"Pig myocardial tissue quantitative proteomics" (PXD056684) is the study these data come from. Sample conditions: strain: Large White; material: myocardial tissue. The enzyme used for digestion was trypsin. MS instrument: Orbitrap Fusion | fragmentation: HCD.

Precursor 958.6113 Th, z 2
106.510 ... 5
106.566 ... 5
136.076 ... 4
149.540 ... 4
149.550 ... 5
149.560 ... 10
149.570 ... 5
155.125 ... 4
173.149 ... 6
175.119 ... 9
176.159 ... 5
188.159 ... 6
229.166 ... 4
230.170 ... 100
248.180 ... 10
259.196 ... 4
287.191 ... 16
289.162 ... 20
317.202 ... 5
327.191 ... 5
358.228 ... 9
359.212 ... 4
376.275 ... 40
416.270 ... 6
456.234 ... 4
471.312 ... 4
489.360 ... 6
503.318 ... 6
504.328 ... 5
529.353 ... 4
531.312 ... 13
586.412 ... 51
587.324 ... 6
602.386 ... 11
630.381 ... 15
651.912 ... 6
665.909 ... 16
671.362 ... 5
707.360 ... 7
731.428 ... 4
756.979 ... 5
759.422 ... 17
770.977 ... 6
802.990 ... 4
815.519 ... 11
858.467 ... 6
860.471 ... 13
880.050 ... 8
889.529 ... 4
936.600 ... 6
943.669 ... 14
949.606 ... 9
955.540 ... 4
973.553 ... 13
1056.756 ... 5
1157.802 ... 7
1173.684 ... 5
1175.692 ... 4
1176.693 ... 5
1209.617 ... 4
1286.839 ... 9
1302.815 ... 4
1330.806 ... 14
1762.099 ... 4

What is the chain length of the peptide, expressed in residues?
11 residues in total.

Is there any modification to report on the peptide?
Yes, it bears a TMT 6/10/11-plex tag on the N-terminus, a TMT 6/10/11-plex tag on K8 and a TMT 6/10/11-plex tag on K11.

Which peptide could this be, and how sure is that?
(tmt)-GPFVETLK(tmt)PIK(tmt) (confident, 99%)

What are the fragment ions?
230.170 tag ion; 259.196 a1; 287.191 b1; 376.275 y1; 489.360 y2; 503.318 a3; 531.312 b3; 586.412 y3; 602.386 a4; 630.381 b4; 665.909 b8 2+; 731.428 a5; 759.422 b5; 770.977 b10 2+; 815.519 y10 2+; 860.471 b6; 943.669 y4; 949.606 parent-H2O 2+; 955.540 b7-H2O; 973.553 b7; 1056.756 y5; 1157.802 y6; 1286.839 y7; 1302.815 a8; 1330.806 b8